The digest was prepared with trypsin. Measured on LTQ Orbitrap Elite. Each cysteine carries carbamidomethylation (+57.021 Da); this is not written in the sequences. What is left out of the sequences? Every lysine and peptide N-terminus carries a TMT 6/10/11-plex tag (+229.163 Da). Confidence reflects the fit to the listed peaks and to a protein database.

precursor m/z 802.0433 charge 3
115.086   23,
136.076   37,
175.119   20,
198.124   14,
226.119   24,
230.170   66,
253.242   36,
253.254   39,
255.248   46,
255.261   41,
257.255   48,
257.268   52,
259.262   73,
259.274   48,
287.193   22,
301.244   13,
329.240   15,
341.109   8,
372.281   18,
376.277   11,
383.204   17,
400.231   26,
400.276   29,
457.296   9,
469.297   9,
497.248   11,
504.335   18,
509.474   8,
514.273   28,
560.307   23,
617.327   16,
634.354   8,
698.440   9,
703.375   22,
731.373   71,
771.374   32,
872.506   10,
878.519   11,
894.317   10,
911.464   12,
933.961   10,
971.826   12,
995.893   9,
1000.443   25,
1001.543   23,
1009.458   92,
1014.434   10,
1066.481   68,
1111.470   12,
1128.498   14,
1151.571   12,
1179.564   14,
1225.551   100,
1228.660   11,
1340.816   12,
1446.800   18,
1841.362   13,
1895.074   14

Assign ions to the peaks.
136.076 [imm Y], 175.119 [y1], 198.124 [int PQ-28], 226.119 [int PQ], 230.170 [tag ion], 287.193 [b1], 372.281 [a2], 383.204 [y3-17], 400.231 [y3], 400.276 [b2], 497.248 [y4-17], 514.273 [y4], 560.307 [b3], 617.327 [b4], 703.375 [a5], 731.373 [b5], 771.374 [y6], 1000.443 [y8], 1009.458 [b7], 1066.481 [b8], 1111.470 [y9-17], 1128.498 [y9], 1151.571 [a9], 1179.564 [b9], 1225.551 [y10]

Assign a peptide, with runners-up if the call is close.
GICGNYDGIPQNDQENPQR, probability 0.99

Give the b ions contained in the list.
b1, b2, b3, b4, b5, b7, b8 and b9.